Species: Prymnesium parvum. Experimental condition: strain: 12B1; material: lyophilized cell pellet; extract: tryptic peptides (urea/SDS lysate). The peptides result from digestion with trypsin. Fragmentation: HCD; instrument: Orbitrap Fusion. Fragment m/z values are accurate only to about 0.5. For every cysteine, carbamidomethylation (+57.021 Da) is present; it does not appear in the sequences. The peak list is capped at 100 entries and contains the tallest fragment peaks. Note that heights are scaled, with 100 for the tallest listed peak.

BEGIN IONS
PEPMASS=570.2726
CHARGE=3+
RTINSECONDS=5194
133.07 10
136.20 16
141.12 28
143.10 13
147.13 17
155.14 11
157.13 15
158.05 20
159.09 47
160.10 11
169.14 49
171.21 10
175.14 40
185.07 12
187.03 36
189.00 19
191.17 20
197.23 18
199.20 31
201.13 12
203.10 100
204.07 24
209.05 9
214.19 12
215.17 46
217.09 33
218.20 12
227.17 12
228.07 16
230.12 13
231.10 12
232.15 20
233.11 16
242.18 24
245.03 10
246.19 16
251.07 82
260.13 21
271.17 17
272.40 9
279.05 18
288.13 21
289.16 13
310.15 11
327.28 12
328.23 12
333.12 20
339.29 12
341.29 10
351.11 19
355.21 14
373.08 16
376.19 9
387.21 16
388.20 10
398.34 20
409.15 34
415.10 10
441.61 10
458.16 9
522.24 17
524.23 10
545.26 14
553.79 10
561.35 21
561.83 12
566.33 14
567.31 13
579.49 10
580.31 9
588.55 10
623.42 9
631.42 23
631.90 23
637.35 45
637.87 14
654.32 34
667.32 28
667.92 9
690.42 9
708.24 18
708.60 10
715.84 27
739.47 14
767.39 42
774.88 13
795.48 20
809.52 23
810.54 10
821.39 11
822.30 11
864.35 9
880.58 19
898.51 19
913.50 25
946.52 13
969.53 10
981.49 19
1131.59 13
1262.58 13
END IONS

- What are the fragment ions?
  175.14  y1
246.19  y2
524.23  y4
637.35  y5
708.24  y6
809.52  y7
946.52  y8
1131.59  y11
566.33  y11^2
1262.58  y12
631.90  y12^2
715.84  y14^2
279.05  b2
376.19  b3
157.13  y1-H2O
690.42  y6-H2O
251.07  a2
810.54  y7 isotope

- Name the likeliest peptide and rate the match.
  - FMPAMGGAHTALFMAR, very strong

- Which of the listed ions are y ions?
  y1, y2, y4, y5, y6, y7, y8, y11, y12 and y14.